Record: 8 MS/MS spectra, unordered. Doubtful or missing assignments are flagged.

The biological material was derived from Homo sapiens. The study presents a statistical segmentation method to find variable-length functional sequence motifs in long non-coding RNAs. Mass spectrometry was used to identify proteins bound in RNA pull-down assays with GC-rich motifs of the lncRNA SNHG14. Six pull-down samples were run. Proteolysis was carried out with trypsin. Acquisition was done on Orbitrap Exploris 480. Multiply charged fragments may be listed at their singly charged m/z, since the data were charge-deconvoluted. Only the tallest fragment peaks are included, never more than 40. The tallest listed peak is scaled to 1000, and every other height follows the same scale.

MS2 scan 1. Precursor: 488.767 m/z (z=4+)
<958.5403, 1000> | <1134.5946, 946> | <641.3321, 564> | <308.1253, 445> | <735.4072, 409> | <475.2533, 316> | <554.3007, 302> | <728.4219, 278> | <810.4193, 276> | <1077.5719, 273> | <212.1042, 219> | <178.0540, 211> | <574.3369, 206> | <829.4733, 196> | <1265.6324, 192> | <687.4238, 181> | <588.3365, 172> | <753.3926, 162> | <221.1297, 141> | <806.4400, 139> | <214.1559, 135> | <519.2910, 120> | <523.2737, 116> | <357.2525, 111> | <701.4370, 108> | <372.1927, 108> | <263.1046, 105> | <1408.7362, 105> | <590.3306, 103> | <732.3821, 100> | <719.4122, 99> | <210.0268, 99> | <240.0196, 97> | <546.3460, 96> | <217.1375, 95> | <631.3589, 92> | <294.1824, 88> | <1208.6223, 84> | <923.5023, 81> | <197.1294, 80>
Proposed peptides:
1. FKGQILMPNIGYGSNK(cam)K, speculative, 35%
Annotation:
<958.5403, 1000> [?] | <1134.5946, 946> [y10] | <641.3321, 564> [?] | <308.1253, 445> [int. YGS] | <735.4072, 409> [?] | <475.2533, 316> [?] | <554.3007, 302> [?] | <728.4219, 278> [?] | <810.4193, 276> [y7] | <1077.5719, 273> [?] | <212.1042, 219> [?] | <178.0540, 211> [?] | <574.3369, 206> [b5] | <829.4733, 196> [?] | <1265.6324, 192> [y11] | <687.4238, 181> [b6] | <588.3365, 172> [?] | <753.3926, 162> [y6] | <221.1297, 141> [?] | <806.4400, 139> [?] | <214.1559, 135> [?] | <519.2910, 120> [?] | <523.2737, 116> [?] | <357.2525, 111> [?] | <701.4370, 108> [?] | <372.1927, 108> [?] | <263.1046, 105> [?] | <1408.7362, 105> [?] | <590.3306, 103> [y5] | <732.3821, 100> [?] | <719.4122, 99> [?] | <210.0268, 99> [?] | <240.0196, 97> [?] | <546.3460, 96> [a5] | <217.1375, 95> [?] | <631.3589, 92> [?] | <294.1824, 88> [?] | <1208.6223, 84> [?] | <923.5023, 81> [y8] | <197.1294, 80> [?]

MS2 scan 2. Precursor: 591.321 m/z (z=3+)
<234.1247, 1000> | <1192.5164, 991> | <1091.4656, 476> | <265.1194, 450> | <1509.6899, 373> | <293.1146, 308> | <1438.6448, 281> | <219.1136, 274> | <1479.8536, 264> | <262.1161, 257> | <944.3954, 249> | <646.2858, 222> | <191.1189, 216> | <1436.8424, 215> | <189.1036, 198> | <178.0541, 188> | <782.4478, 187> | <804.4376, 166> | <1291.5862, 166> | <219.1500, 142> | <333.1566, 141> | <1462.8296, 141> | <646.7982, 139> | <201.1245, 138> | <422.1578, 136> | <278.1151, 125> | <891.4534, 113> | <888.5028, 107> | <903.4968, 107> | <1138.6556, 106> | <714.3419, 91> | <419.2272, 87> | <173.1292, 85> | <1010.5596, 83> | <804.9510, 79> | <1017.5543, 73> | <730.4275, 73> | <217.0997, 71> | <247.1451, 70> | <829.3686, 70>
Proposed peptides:
1. YEEIVKEVSTYIK(carb)K, fair, 80%
Annotation:
<234.1247, 1000> [?] | <1192.5164, 991> [?] | <1091.4656, 476> [?] | <265.1194, 450> [a2] | <1509.6899, 373> [?] | <293.1146, 308> [b2] | <1438.6448, 281> [?] | <219.1136, 274> [?] | <1479.8536, 264> [y12] | <262.1161, 257> [?] | <944.3954, 249> [?] | <646.2858, 222> [?] | <191.1189, 216> [?] | <1436.8424, 215> [?] | <189.1036, 198> [?] | <178.0541, 188> [?] | <782.4478, 187> [y6] | <804.4376, 166> [?] | <1291.5862, 166> [?] | <219.1500, 142> [?] | <333.1566, 141> [?] | <1462.8296, 141> [y12-NH3] | <646.7982, 139> [?] | <201.1245, 138> [?] | <422.1578, 136> [b3] | <278.1151, 125> [?] | <891.4534, 113> [b7] | <888.5028, 107> [?] | <903.4968, 107> [?] | <1138.6556, 106> [y9] | <714.3419, 91> [?] | <419.2272, 87> [?] | <173.1292, 85> [?] | <1010.5596, 83> [y8] | <804.9510, 79> [y13 2+] | <1017.5543, 73> [?] | <730.4275, 73> [?] | <217.0997, 71> [?] | <247.1451, 70> [?] | <829.3686, 70> [?]

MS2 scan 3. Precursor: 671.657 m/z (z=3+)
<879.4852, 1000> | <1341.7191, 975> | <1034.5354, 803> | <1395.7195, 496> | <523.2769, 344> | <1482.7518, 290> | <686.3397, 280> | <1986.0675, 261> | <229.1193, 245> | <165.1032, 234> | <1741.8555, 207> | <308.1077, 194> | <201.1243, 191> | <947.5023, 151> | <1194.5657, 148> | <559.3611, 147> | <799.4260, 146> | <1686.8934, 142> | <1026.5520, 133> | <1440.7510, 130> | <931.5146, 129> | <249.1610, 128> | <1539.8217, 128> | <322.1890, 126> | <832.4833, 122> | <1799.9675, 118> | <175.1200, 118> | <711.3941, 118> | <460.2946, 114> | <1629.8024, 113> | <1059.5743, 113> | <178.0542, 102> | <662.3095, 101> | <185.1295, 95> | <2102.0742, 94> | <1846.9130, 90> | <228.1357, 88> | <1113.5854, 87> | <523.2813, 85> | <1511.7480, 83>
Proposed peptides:
1. VELC(cam)SFSGYK(carb)IYPGHGR, speculative, 35%
Annotation:
<879.4852, 1000> [?] | <1341.7191, 975> [?] | <1034.5354, 803> [?] | <1395.7195, 496> [?] | <523.2769, 344> [y5] | <1482.7518, 290> [?] | <686.3397, 280> [y6] | <1986.0675, 261> [?] | <229.1193, 245> [b2] | <165.1032, 234> [?] | <1741.8555, 207> [?] | <308.1077, 194> [?] | <201.1243, 191> [a2] | <947.5023, 151> [?] | <1194.5657, 148> [?] | <559.3611, 147> [?] | <799.4260, 146> [y7] | <1686.8934, 142> [?] | <1026.5520, 133> [?] | <1440.7510, 130> [?] | <931.5146, 129> [?] | <249.1610, 128> [?] | <1539.8217, 128> [?] | <322.1890, 126> [?] | <832.4833, 122> [?] | <1799.9675, 118> [?] | <175.1200, 118> [y1] | <711.3941, 118> [?] | <460.2946, 114> [?] | <1629.8024, 113> [?] | <1059.5743, 113> [?] | <178.0542, 102> [?] | <662.3095, 101> [?] | <185.1295, 95> [?] | <2102.0742, 94> [?] | <1846.9130, 90> [?] | <228.1357, 88> [?] | <1113.5854, 87> [?] | <523.2813, 85> [?] | <1511.7480, 83> [y13]

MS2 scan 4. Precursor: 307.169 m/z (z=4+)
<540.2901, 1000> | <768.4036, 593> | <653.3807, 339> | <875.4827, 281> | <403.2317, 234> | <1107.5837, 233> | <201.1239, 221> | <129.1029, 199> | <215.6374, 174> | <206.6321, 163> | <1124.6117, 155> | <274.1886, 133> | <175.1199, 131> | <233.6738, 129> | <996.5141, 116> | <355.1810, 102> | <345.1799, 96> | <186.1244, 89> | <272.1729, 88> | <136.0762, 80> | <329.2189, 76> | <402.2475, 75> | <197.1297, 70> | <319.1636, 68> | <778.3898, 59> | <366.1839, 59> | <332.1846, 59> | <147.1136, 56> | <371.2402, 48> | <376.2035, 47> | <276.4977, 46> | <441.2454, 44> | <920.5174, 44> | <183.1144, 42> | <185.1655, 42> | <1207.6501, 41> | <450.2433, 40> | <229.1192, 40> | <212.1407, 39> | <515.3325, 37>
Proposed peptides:
1. TKDIDIHEVR, firm, 99%
Elemental formula: C52H88N16O18
Backbone bonds with an ion: 9 of 9
Annotation:
<540.2901, 1000> [y4] | <768.4036, 593> [y6] | <653.3807, 339> [y5] | <875.4827, 281> [?] | <403.2317, 234> [y3] | <1107.5837, 233> [y9-NH3] | <201.1239, 221> [int. DI-CO] | <129.1029, 199> [?] | <215.6374, 174> [?] | <206.6321, 163> [?] | <1124.6117, 155> [y9] | <274.1886, 133> [y2] | <175.1199, 131> [y1] | <233.6738, 129> [?] | <996.5141, 116> [y8] | <355.1810, 102> [?] | <345.1799, 96> [b3] | <186.1244, 89> [?] | <272.1729, 88> [?] | <136.0762, 80> [?] | <329.2189, 76> [?] | <402.2475, 75> [?] | <197.1297, 70> [?] | <319.1636, 68> [?] | <778.3898, 59> [?] | <366.1839, 59> [?] | <332.1846, 59> [?] | <147.1136, 56> [?] | <371.2402, 48> [?] | <376.2035, 47> [?] | <276.4977, 46> [?] | <441.2454, 44> [y7 2+] | <920.5174, 44> [?] | <183.1144, 42> [?] | <185.1655, 42> [?] | <1207.6501, 41> [?] | <450.2433, 40> [?] | <229.1192, 40> [int. DI] | <212.1407, 39> [b2-H2O] | <515.3325, 37> [?]

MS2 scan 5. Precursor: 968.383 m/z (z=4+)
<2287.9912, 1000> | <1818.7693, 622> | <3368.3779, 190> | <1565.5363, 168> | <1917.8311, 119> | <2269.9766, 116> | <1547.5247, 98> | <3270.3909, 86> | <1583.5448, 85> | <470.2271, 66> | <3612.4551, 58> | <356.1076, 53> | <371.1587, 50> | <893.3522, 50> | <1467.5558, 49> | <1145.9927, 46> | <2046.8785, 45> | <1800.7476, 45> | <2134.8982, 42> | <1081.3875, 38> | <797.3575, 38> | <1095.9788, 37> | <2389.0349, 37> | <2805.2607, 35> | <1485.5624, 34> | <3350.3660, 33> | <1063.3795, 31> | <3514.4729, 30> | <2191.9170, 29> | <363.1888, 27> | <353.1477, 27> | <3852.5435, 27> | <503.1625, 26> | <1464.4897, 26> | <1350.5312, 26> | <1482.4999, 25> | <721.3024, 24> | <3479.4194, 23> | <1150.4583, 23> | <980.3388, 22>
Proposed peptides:
1. EEDEPEERS(ph)GDETPGSEVPGDKAAEEQGDDQDSEK, fair, 80%
Annotation:
<2287.9912, 1000> [y22] | <1818.7693, 622> [y17] | <3368.3779, 190> [y31] | <1565.5363, 168> [b13-H2O] | <1917.8311, 119> [y18] | <2269.9766, 116> [y22-H2O] | <1547.5247, 98> [?] | <3270.3909, 86> [y31-H3PO4] | <1583.5448, 85> [b13] | <470.2271, 66> [int. PGSEV] | <3612.4551, 58> [y33] | <356.1076, 53> [b3-H2O] | <371.1587, 50> [int. PGSE] | <893.3522, 50> [y8] | <1467.5558, 49> [?] | <1145.9927, 46> [?] | <2046.8785, 45> [y19] | <1800.7476, 45> [y17-H2O] | <2134.8982, 42> [?] | <1081.3875, 38> [?] | <797.3575, 38> [?] | <1095.9788, 37> [y21 2+] | <2389.0349, 37> [y23] | <2805.2607, 35> [?] | <1485.5624, 34> [b13-H3PO4] | <3350.3660, 33> [y31-H2O] | <1063.3795, 31> [?] | <3514.4729, 30> [y33-H3PO4] | <2191.9170, 29> [?] | <363.1888, 27> [y3] | <353.1477, 27> [?] | <3852.5435, 27> [?] | <503.1625, 26> [b4] | <1464.4897, 26> [b12-H2O] | <1350.5312, 26> [y12] | <1482.4999, 25> [b12] | <721.3024, 24> [y6] | <3479.4194, 23> [y32-H2O] | <1150.4583, 23> [y10] | <980.3388, 22> [?]

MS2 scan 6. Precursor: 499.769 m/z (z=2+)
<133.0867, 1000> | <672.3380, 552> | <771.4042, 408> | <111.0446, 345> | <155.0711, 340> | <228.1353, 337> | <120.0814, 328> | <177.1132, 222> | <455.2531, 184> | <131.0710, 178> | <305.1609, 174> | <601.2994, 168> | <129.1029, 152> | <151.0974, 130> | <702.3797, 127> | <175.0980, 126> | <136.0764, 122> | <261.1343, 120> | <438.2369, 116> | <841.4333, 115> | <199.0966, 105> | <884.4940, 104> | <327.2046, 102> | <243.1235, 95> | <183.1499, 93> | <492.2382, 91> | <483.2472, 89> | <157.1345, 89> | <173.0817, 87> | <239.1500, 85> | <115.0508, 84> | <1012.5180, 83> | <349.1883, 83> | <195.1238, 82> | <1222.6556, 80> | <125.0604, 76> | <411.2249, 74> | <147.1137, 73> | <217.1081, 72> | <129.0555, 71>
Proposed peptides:
1. (carb)-ALVAYYQK, good, 85%
Elemental formula: C47H71N11O13
Backbone bonds with an ion: 6 of 7
Annotation:
<133.0867, 1000> [?] | <672.3380, 552> [y5] | <771.4042, 408> [y6] | <111.0446, 345> [?] | <155.0711, 340> [?] | <228.1353, 337> [b2] | <120.0814, 328> [?] | <177.1132, 222> [?] | <455.2531, 184> [?] | <131.0710, 178> [?] | <305.1609, 174> [?] | <601.2994, 168> [y4] | <129.1029, 152> [y1-H2O] | <151.0974, 130> [?] | <702.3797, 127> [?] | <175.0980, 126> [?] | <136.0764, 122> [Imm-Y] | <261.1343, 120> [?] | <438.2369, 116> [y3] | <841.4333, 115> [?] | <199.0966, 105> [?] | <884.4940, 104> [y7] | <327.2046, 102> [b3] | <243.1235, 95> [?] | <183.1499, 93> [?] | <492.2382, 91> [?] | <483.2472, 89> [?] | <157.1345, 89> [?] | <173.0817, 87> [?] | <239.1500, 85> [?] | <115.0508, 84> [b1] | <1012.5180, 83> [?] | <349.1883, 83> [?] | <195.1238, 82> [?] | <1222.6556, 80> [?] | <125.0604, 76> [?] | <411.2249, 74> [?] | <147.1137, 73> [y1] | <217.1081, 72> [?] | <129.0555, 71> [?]

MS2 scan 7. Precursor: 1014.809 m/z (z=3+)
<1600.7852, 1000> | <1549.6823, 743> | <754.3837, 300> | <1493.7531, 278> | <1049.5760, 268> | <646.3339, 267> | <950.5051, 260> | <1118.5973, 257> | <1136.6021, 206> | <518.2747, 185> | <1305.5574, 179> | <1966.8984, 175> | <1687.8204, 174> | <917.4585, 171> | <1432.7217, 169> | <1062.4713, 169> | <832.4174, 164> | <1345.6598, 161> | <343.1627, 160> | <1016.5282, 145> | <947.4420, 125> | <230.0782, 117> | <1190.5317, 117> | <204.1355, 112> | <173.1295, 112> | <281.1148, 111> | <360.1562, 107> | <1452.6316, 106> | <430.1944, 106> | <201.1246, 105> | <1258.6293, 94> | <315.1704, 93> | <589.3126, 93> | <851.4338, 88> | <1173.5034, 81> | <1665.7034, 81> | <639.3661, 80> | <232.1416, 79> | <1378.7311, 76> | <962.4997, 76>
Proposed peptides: no confident match

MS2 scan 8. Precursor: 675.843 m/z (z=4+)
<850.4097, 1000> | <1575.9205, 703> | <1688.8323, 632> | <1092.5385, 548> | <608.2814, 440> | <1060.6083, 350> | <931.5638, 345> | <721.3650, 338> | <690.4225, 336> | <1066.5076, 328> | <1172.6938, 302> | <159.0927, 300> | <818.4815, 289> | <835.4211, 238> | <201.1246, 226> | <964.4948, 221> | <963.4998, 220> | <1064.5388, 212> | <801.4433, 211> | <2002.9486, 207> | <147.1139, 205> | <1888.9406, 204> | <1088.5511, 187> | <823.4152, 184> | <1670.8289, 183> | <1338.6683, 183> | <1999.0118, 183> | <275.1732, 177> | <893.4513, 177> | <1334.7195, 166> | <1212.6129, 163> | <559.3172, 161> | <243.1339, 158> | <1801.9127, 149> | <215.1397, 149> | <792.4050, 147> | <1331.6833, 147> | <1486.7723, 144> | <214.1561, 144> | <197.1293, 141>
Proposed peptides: no reliable match